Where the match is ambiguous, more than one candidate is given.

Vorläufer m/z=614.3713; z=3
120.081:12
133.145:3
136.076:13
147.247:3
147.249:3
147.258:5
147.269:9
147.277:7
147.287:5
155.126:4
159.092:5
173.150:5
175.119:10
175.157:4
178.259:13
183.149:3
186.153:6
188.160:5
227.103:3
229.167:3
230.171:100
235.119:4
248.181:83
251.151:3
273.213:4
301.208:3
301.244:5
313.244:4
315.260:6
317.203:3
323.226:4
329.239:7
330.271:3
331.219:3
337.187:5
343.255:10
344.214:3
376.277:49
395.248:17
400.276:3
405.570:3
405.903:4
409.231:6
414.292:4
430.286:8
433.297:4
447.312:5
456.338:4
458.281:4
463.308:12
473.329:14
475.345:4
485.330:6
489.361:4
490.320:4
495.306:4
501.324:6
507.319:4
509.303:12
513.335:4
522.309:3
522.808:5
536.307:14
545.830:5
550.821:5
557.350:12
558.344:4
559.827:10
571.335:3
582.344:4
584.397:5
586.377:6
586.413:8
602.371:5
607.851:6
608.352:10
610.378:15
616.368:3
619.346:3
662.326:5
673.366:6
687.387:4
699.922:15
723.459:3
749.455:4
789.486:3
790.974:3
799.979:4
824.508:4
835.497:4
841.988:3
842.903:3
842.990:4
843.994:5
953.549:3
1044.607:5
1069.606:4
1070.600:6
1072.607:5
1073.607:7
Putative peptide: (tmt)-K(tmt)SDVETIFSK(tmt)
Confidence in the match: secure, 99%
Error: +0.3 ppm
Matched intensity: 32%
Cleavages seen: 7 of 9
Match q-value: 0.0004
Protein's organism: Cricetulus griseus
Neutral mass: 1840.092 Da
Annotation: Imm-F 120.081; tag ion 230.171; y1 376.277; b3^2 395.248; y2 463.308; b5^2 509.303; b6-H2O^2 550.821; b6^2 559.827; b7-NH3^2 607.851; y3 610.378; b7^2 616.368; y4 723.459; b3 789.486; y5 824.508; y6 953.549

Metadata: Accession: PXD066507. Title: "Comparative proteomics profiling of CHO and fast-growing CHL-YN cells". The sample was sourced from Cricetulus griseus. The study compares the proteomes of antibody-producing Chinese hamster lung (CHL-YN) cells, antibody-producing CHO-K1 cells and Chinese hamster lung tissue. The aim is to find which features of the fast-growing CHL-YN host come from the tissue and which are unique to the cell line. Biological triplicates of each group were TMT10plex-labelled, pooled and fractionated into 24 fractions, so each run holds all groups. The sample: tmt channels: CHO-K1-IgG cells, CHL-YN-IgG cells, lung tissue (triplicates); fraction: 24. The digesting enzyme was trypsin. Measured on Orbitrap Fusion Lumos (HCD).